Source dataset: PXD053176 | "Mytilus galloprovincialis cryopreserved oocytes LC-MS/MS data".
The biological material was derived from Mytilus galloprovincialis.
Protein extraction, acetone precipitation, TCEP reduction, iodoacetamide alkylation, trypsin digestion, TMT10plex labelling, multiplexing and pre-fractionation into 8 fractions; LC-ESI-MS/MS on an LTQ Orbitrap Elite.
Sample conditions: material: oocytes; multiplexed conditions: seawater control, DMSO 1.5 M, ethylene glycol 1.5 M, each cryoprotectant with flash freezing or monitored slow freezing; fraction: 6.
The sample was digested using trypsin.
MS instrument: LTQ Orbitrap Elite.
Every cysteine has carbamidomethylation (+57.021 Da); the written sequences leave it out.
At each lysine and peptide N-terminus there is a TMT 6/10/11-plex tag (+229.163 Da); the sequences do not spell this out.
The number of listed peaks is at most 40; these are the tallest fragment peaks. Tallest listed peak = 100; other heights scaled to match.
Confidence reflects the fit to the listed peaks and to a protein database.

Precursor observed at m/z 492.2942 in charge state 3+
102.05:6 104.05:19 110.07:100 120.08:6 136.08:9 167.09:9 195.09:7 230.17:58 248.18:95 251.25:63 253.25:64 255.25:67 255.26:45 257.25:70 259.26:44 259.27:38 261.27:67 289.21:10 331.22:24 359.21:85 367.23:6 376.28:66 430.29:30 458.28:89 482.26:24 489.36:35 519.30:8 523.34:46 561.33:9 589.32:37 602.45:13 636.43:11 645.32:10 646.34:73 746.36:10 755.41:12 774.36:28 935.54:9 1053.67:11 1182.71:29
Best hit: HDYEVIIK (0.99)
PTMs: only the fixed ones
Calculated monoisotopic mass: 1473.8597 Da
Share of listed intensity explained: 25%
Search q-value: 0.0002
From protein: Filamin (MGAL_10B000650, A0A8B6DL76)
Location: 1485-1492
Peak assignments:
ion	m/z
y1	376.28
y2	489.36
y3	602.45
b1	367.23
b2	482.26
b3	645.32
b4	774.36
a4	746.36
imm. E	102.05
imm. H	110.07
imm. Y	136.08
intact tag	230.17